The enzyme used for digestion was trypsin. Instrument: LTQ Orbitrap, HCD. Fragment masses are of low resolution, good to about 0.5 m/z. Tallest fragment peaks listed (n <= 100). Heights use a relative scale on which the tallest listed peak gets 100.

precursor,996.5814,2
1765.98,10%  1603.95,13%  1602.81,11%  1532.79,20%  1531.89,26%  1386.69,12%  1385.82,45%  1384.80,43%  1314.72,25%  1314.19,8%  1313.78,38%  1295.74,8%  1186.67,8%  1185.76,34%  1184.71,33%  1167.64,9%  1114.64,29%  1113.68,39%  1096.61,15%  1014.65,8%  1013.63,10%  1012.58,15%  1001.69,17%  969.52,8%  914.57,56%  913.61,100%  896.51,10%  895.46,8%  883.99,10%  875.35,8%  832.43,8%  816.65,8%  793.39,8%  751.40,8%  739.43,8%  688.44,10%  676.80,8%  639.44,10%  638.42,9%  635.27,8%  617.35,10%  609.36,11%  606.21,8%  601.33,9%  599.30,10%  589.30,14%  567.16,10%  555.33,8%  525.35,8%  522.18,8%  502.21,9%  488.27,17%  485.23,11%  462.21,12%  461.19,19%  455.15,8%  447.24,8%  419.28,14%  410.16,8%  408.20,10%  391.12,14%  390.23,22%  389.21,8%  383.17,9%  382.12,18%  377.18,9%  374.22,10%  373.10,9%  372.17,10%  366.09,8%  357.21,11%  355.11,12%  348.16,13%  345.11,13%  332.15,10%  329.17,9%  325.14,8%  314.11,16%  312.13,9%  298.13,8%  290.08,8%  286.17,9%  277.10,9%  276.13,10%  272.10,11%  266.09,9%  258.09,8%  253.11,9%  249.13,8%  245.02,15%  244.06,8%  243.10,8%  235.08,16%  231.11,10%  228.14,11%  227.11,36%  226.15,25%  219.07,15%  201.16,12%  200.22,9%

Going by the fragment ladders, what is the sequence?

In neutral form, the 2+ precursor at m/z 996.5814 has a mass of 1991.148 Da.

y series, C-terminal residue first, counted from water plus a proton (19.018):
y2 276.13: +257.11 = tentatively A + W, or E + K/Q, or R + T, order unknown
y3 389.21: +113.08 = L/I
y4 488.27: +99.06 = V
y5 589.30: +101.03 = T
y6 688.44: +99.14 = V
y7 816.65: +128.21 = K/Q
y8 913.61: +96.96 = P
y9 1012.58: +98.97 = V
y10 1113.68: +101.10 = T
y11 1184.71: +71.03 = A
y12 1313.78: +129.07 = E
y13 1384.80: +71.02 = A
y14 1531.89: +147.09 = F
y15 1602.81: +70.92 = A
y16 1765.98: +163.17 = Y
Gap from the last y ion to MH+: 226.18 = tentatively E + P, or L/I + L/I, order unknown

We read the b series from the N-terminus, starting from a proton (1.007):
b2 227.11: +226.10 = tentatively E + P, or L/I + L/I, order unknown
b3 390.23: +163.12 = Y
b4 461.19: +70.96 = A
b ion 1603.95: +1142.76 = a stretch of undetermined residues
Final b -> MH+ less water: 370.19 = a stretch of undetermined residues

These singly charged ions give only part of the sequence: <gap 226.10>YAFAEATVP(K/Q)VTVL<gap 257.11>. Mass does not tell L from I, so L stands for either.

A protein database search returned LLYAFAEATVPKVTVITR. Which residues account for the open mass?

226.10 = LL (calculated 226.168)
257.11 = TR (calculated 257.149)
Total: 1991.146 Da calculated, 1991.148 Da from the precursor.

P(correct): 99%
Assignments:
227.11,b2
258.09,y2-H2O
276.13,y2
372.17,b3-H2O or y3-NH3
389.21,y3
390.23,b3
461.19,b4
488.27,y4
589.30,y5
688.44,y6
816.65,y7
895.46,y8-H2O
896.51,y8-NH3
913.61,y8
914.57,y8 isotope
1012.58,y9
1013.63,y9 isotope
1096.61,y10-NH3
1113.68,y10
1114.64,y10 isotope
1167.64,y11-NH3
1184.71,y11
1295.74,y12-H2O
1313.78,y12
1384.80,y13
1385.82,b13-H2O
1386.69,b13-H2O isotope
1531.89,y14
1532.79,y14 isotope
1602.81,y15
1603.95,b15
1765.98,y16